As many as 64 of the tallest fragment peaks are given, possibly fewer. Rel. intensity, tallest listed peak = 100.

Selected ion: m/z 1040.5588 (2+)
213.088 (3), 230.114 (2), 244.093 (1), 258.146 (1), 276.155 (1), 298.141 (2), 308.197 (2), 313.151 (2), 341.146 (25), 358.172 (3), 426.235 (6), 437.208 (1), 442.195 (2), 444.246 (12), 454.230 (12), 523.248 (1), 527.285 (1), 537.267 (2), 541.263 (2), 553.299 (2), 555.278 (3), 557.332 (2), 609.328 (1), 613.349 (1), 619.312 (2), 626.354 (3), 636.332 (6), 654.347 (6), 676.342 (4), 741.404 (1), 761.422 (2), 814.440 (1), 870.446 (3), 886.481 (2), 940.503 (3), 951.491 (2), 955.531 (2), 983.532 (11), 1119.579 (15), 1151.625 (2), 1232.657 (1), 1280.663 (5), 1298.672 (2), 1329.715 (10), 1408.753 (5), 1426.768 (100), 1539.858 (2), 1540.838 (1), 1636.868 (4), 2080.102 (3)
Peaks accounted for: 213.088 int PD | 244.093 int DQ | 258.146 y_2-H2O+ | 276.155 y_2+ | 298.141 int PAE | 308.197 int LPP | 341.146 int PDQ | 426.235 y_4-H2O+ | 442.195 int TPDQ | 444.246 y_4+ | 454.230 int PDQL | 523.248 b_5-H2O+ | 541.263 b_5+ | 557.332 y_5+ | 613.349 int PPLPAH | 626.354 a_6+ | 636.332 b_6-H2O+ | 654.347 b_6+ | 676.342 int PAHQEL | 761.422 y_14-H2O++ | 814.440 y_7+ | 940.503 y_17++ | 951.491 y_8+ | 1119.579 y_10+ | 1232.657 y_11+ | 1329.715 y_12+ | 1408.753 y_13-H2O+ | 1426.768 y_13+ | 1539.858 y_14+ | 1636.868 b_15+ | 2080.102 p+
Assignment: VTPDQLPPLPAHQELPAEK (99%)
Mods: none
Formula: C94H150N24O29
Monoisotopic mass: 2079.1001 Da
Mass error: +1.4 ppm
Explained intensity: 83%
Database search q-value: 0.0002

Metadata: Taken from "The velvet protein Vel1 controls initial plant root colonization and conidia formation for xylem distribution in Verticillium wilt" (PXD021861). Derived from Verticillium dahliae JR2. Conditions of this sample: strain: JR2; material: mycelium; medium: potato dextrose medium; time: 72 h growth; extract: GFP-Trap affinity pull-down. Digestion enzyme: trypsin. MS used: Q Exactive HF. Processing: isotope clusters collapsed and converted to charge 1; other peaks left as measured.